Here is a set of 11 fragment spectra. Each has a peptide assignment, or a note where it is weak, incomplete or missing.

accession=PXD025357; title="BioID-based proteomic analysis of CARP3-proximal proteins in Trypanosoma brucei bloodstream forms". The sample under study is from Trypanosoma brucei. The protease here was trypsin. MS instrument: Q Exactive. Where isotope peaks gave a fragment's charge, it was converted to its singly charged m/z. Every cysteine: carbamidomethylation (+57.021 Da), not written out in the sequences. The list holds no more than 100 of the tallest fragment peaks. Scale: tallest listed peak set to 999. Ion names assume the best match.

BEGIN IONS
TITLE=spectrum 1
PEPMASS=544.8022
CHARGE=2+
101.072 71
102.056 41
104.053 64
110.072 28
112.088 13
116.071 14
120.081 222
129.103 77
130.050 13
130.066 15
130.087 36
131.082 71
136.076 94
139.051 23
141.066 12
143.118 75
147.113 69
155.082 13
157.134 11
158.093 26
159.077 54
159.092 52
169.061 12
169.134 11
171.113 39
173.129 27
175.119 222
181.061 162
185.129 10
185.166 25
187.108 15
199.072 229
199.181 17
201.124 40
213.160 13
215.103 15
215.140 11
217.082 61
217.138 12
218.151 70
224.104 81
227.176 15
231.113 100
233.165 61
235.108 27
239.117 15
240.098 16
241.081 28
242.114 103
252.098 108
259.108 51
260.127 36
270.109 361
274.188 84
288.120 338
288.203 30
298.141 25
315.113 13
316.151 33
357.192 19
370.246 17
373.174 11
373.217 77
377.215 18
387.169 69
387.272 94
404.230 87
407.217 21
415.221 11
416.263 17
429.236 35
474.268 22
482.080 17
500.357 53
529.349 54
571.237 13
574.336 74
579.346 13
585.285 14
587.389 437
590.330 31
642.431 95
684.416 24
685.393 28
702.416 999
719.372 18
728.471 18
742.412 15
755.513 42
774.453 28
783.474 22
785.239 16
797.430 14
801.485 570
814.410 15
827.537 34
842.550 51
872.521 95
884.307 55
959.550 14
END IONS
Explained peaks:
702.42	y6
801.49	y7
587.39	y5
270.11	b3-18
288.12	b3
199.07	b2-18
175.12	y1
872.52	y8
387.27	y3
274.19	y2
143.12	internal AV-28
131.08	internal SA-28
217.08	b2
159.08	internal SA
500.36	y4
102.06	a1
201.12	internal SL
171.11	internal AV
260.13	a3
429.24	internal DSLL
316.15	internal DSL
685.39	y6-17
173.13	internal SL-28
158.09	y1-17
185.17	internal LV-28
298.14	internal DSL-18
783.47	y7-18
199.18	internal LL-28
370.25	y3-17
215.10	internal VD
187.11	internal VD-28
227.18	internal LL
959.55	y9
130.05	b1
571.24	b6-18
213.16	internal LV
112.09	imm R-17
141.07	internal SA-18
373.17	internal SAVD
415.22	internal VDSL
Peptide: [Acetyl]-SSAVDSLLVR
Est. probability: 99%
Modifications: acetylation on the N-terminus
Formula: C46H81N13O17
Share of listed intensity explained: 62%
Taxon: Trypanosoma brucei
Residues whose order the peaks leave open: none

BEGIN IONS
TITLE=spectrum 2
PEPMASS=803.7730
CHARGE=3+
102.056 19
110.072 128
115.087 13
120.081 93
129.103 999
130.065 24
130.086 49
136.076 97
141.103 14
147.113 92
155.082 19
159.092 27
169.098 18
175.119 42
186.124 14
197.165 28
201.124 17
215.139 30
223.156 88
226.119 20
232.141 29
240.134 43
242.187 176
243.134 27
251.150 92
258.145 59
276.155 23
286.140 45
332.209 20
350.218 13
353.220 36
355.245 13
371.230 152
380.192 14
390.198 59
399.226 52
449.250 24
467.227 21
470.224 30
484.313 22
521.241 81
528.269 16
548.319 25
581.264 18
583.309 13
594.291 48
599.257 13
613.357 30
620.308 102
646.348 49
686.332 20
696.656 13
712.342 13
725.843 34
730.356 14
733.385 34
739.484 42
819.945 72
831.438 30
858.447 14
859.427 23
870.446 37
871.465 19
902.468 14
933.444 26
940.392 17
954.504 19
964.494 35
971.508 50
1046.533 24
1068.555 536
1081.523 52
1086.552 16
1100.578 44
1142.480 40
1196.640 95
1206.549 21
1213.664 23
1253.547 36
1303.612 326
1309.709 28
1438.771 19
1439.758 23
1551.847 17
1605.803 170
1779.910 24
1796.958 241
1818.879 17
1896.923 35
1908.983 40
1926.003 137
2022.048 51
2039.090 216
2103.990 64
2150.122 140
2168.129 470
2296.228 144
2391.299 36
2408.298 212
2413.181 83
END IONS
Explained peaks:
129.10	y1-18
1068.56	y9
2168.13	y19
1796.96	y16
2039.09	y18
242.19	b2
371.23	b3
2296.23	y20
2150.12	y19-18
1926.00	y17
110.07	imm H
620.31	y5
1196.64	y10
251.15	internal HI
147.11	y1
223.16	internal HI-28
521.24	y4
819.95	y14^2+
258.15	y2-18
390.20	y3
2022.05	y18-17
971.51	y8
130.09	y1-17
1100.58	b10
1908.98	y17-17
870.45	y7
353.22	b3-18
733.39	y6
613.36	b5
215.14	internal EL-28
1309.71	y11
243.13	internal EL
548.32	internal PTHIV
1779.91	y16-17
449.25	internal PTHI
276.16	y2
1213.66	b11
484.31	b4
1438.77	y12
954.50	b9-17
102.06	imm E
201.12	internal SI
1551.85	y13
858.45	b8
350.22	internal HIV
Peptide: LKELEGTSIELKPTHIVMNEK
Est. probability: 99%
Modifications: none
Formula: C106H181N27O34S
Share of listed intensity explained: 68%
Residues whose order the peaks leave open: G6-T7

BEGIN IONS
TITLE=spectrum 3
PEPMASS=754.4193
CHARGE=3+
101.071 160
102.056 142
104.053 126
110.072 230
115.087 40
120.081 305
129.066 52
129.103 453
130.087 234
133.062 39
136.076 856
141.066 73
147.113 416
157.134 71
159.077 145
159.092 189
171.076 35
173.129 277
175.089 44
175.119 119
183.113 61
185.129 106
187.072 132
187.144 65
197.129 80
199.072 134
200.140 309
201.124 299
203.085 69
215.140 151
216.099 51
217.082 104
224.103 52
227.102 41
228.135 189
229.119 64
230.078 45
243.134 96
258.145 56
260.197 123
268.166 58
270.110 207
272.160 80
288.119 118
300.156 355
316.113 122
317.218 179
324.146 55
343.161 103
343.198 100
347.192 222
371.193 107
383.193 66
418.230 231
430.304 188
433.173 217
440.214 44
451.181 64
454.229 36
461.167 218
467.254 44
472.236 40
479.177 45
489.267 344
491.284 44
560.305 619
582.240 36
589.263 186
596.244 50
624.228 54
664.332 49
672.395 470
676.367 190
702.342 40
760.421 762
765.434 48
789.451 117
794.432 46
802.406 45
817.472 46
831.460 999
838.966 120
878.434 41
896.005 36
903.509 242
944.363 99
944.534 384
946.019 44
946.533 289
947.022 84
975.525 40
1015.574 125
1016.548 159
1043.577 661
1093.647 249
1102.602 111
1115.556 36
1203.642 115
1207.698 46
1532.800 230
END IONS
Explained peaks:
672.40	y13^2+
129.10	y1-18
147.11	y1
300.16	b3
120.08	imm F
1093.65	y11
130.09	y1-17
110.07	imm H
228.14	internal GAV
159.09	imm W
430.30	y4
159.08	a2
187.07	b2
260.20	y2
838.97	y15^2+
371.19	b4
343.16	internal GAVD
343.20	a4
272.16	a3
765.43	y14^2+
472.24	b5
454.23	b5-18
Peptide: ADLATLFWHLGAVDHAIAVLK
Est. probability: 99%
Modifications: none
Formula: C107H165N27O27
Share of listed intensity explained: 26%
Taxon: Trypanosoma brucei
Residues whose order the peaks leave open: A1-D2, H9-L10, G11-I17, A18-V19

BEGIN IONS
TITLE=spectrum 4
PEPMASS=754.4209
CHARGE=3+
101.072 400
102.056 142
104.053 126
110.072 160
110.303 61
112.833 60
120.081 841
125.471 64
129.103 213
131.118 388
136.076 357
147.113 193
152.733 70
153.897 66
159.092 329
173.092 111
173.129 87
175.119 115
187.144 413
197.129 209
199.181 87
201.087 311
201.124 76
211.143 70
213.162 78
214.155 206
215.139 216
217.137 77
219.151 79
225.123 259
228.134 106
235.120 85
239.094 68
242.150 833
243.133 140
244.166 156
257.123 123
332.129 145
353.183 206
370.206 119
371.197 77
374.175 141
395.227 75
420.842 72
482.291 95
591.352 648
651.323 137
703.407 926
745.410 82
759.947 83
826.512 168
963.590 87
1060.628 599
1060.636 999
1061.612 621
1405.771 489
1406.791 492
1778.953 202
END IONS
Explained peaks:
703.41	y13^2+
120.08	imm F
242.15	b2
1060.63	y10
1405.77	y13
101.07	imm Q
225.12	b2-17
353.18	b3-17
214.16	a2
1778.95	y16
826.51	y8
110.07	imm H
102.06	imm E
374.18	internal LEM
651.32	internal PTFPHA
104.05	imm M
370.21	b3
175.12	y1
482.29	y9^2+
963.59	y9
759.95	y14^2+
Peptide: LQQLEMLPTFPHAPAVSLLR
Est. probability: 90%
Modifications: none
Formula: C104H169N27O27S
Share of listed intensity explained: 46%
Taxon: Trypanosoma brucei
Residues whose order the peaks leave open: L1-Q2, E5-M6, P8-F10, A13-L19

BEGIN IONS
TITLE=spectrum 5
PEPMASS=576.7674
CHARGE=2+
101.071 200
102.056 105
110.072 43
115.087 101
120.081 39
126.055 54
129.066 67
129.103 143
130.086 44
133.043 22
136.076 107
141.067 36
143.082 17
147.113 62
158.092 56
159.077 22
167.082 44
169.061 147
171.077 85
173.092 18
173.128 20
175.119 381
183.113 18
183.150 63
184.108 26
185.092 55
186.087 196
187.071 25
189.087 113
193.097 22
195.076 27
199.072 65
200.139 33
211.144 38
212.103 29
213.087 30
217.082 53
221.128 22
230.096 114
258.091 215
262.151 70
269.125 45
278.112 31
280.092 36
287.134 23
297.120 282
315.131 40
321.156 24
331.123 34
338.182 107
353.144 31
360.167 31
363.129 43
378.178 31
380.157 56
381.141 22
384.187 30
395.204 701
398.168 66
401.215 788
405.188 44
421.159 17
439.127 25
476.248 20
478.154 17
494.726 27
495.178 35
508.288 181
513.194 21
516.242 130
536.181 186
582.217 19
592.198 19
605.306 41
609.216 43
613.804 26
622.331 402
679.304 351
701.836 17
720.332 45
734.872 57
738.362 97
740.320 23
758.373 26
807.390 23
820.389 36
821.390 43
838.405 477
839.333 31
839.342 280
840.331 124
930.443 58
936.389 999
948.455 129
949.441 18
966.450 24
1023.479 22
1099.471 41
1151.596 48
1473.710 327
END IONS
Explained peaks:
395.20	y3
838.41	y7
622.33	y5
175.12	y1
297.12	b3-18
101.07	imm Q
508.29	y4
169.06	b2-18
948.46	y8-18
136.08	imm Y
338.18	y2
102.06	a1
398.17	b4-18
158.09	y1-17
720.33	y6-17
605.31	y5-17
315.13	b3
820.39	y7-18
331.12	internal TDN
378.18	y3-17
187.07	b2
321.16	y2-17
287.13	a3
740.32	b7-18
1023.48	y9
159.08	a2
513.19	b5-18
949.44	y8-17
Peptide: EGQTDNIGYR
Est. probability: 99%
Modifications: none
Formula: C47H73N15O19
Share of listed intensity explained: 37%
Taxon: Trypanosoma brucei
Residues whose order the peaks leave open: T4-D5

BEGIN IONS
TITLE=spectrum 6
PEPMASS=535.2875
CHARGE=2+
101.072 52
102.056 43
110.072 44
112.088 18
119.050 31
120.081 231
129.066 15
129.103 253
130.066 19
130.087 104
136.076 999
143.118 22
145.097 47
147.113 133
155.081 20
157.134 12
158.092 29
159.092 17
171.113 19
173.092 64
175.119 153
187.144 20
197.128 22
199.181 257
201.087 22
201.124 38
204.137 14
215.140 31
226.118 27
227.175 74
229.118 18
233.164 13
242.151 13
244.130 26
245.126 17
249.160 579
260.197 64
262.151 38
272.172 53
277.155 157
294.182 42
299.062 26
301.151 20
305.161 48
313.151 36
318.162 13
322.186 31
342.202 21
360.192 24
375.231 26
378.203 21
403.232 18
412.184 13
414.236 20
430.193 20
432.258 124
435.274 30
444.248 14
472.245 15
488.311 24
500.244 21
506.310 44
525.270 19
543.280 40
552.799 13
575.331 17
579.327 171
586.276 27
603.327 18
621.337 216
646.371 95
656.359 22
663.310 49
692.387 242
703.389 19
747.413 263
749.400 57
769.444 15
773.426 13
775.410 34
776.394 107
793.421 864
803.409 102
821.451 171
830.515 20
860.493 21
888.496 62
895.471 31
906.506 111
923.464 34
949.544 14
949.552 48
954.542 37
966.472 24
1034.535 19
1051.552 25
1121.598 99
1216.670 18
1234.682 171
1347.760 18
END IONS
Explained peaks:
136.08	imm Y
129.10	y1-18
120.08	imm F
277.16	y2-17
147.11	y1
776.39	b6
130.09	y1-17
663.31	b5
294.18	y2
201.12	a2
954.54	y7
923.46	b7
895.47	a7
500.24	b4
229.12	b2
112.09	imm R-17
Peptide: DLRDYLFK
Est. probability: 95%
Modifications: none
Formula: C50H76N12O14
Share of listed intensity explained: 29%
Taxon: Trypanosoma brucei
Residues whose order the peaks leave open: R3-D4

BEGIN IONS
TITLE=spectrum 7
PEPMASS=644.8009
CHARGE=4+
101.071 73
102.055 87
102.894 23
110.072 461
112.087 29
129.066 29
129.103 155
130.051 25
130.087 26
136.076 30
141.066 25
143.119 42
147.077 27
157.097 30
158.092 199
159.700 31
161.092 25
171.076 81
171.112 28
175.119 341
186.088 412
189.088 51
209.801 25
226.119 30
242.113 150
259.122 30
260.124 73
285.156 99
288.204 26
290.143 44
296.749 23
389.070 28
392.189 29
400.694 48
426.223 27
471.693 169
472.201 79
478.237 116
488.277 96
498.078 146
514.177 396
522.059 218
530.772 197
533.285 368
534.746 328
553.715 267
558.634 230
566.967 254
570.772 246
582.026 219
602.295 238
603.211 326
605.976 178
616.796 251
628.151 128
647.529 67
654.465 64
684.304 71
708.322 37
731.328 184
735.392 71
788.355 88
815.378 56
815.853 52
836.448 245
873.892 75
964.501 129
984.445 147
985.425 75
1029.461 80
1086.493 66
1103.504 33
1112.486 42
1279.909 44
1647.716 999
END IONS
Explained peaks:
110.07	imm H
175.12	y1
158.09	y1-17
984.45	y9
788.36	b17-17^2+
102.06	imm E
101.07	imm Q
684.30	y5
1112.49	y11
112.09	imm R-17
392.19	y6^2+
426.22	y3
Peptide: GSHRPVASEQSDGGVGAGGSVEEHNR
Est. probability: 60%
Lower-ranked matches: something unlisted, probability 40%

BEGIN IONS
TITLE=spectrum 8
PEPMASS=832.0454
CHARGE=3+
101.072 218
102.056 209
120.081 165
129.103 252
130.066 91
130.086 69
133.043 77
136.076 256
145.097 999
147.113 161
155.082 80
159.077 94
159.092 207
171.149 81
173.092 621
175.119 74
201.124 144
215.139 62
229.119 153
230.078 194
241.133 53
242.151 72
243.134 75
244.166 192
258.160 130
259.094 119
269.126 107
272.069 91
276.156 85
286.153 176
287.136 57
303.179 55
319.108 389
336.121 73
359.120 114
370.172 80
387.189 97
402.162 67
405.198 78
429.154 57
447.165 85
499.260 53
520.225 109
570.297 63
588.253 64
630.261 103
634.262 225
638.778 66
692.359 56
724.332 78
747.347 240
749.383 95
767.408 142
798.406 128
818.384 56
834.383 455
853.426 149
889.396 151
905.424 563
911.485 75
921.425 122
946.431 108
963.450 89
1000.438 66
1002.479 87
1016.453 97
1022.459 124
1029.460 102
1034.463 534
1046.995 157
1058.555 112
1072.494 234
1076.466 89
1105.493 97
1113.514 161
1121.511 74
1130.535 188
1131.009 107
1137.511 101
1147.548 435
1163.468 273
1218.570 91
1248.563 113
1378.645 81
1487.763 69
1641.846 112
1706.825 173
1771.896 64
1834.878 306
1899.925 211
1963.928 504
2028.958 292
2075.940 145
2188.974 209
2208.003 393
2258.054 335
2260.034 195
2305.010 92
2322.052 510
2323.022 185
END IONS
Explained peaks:
145.10	a2
173.09	b2
905.42	y8
1034.46	y9
2322.05	y20
1963.93	y17
834.38	y7
1147.55	y10
2208.00	y19
2258.05	y20-64
1834.88	y16
1163.47	b10
129.10	y1-18
747.35	y6
634.26	y5
1899.93	y17-64
102.06	imm E
230.08	internal ND
1130.54	y10-17
147.11	y1
1047.00	y18^2+
853.43	y15^2+
2075.94	y18-17
201.12	internal SL
259.09	internal EE
359.12	internal NDE
1641.85	y15-64
520.23	y4
269.13	b3-18
630.26	b11-17^2+
387.19	y3-18
1016.45	y9-18
159.08	internal AS
2305.01	y20-17
1218.57	y11
130.07	y2-17^2+
276.16	y2
155.08	b2-18
405.20	y3
243.13	internal IE
130.09	y1-17
1487.76	y13
402.16	b4
638.78	b11^2+
215.14	internal IE-28
287.14	b3
Peptide: TANDEEEAM[Oxidation]RLAIEASLNDEEK
Est. probability: 99%
Modifications: oxidation on M9
Formula: C100H164N28O44S
Share of listed intensity explained: 60%
Taxon: Trypanosoma brucei
Residues whose order the peaks leave open: T1-A2, A8-M9

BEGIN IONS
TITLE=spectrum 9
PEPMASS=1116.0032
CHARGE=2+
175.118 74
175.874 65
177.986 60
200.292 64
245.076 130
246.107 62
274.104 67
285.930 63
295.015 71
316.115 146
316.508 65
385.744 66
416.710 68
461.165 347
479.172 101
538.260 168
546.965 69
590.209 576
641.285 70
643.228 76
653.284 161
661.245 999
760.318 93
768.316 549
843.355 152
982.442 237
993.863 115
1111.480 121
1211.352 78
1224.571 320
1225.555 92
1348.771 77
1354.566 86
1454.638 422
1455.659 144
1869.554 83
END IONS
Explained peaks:
661.25	b6-17
590.21	b5-17
768.32	y6
461.17	b4-17
1224.57	y10
982.44	y8
538.26	y4
653.28	y5
316.12	internal DEA
245.08	internal DE
1111.48	y9
479.17	internal AYDE
760.32	b7-17
175.12	y1
Peptide: QAYDEAVTELETLDDEAYR
Est. probability: 90%
Modifications: none
Formula: C95H143N23O39
Share of listed intensity explained: 66%
Taxon: Trypanosoma brucei
Residues whose order the peaks leave open: Q1-E9, T12-L13, E16-Y18

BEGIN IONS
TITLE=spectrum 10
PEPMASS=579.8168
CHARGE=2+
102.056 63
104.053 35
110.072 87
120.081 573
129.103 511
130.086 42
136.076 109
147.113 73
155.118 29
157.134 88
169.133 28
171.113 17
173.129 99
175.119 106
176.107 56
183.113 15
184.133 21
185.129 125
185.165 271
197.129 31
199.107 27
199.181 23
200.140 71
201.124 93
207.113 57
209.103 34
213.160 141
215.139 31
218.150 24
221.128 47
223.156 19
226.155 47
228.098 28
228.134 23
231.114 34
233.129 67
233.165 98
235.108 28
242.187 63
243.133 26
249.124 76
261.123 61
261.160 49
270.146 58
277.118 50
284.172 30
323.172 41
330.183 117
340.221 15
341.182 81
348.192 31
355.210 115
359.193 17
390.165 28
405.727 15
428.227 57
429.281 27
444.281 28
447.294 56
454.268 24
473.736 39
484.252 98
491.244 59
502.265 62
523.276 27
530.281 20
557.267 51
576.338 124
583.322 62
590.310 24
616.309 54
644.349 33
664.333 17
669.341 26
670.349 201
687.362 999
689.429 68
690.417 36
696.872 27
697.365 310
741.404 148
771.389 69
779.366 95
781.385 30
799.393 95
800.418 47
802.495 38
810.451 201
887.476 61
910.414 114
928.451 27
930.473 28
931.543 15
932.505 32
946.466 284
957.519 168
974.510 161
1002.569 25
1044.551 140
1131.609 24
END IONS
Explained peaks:
687.36	y6
974.51	y9
185.13	b2
175.12	y1
157.13	a2
341.18	b4-18
887.48	y8
491.24	y4
104.05	imm M
523.28	y10^2+
454.27	b5-18
590.31	y5
359.19	b4
Peptide: LASSLPVGQMR
Est. probability: 98%
Modifications: none
Formula: C49H87N15O15S
Share of listed intensity explained: 21%
Taxon: Trypanosoma brucei
Residues whose order the peaks leave open: G8-M10
Likely also present: LSFLNVEHAK, charge 2, m/z 579.32; its peaks: y1 147.11, b2 201.12, y2 218.15, b3 348.19, y3 355.21, y4 484.25, y5 583.32, y6 697.37, y7 810.45, y8 957.52, y9 1044.55

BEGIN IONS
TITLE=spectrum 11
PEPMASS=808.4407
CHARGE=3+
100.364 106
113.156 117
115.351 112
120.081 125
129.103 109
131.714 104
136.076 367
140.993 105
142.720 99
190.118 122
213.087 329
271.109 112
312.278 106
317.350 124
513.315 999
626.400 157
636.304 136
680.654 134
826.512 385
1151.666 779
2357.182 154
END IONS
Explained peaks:
513.32	y4
1151.67	y10
826.51	y7
213.09	internal PD
626.40	y5
Peptide: ALDLSDNEISTLPDLSLLPLQR
Est. probability: 60%
Lower-ranked matches: something unlisted, probability 40%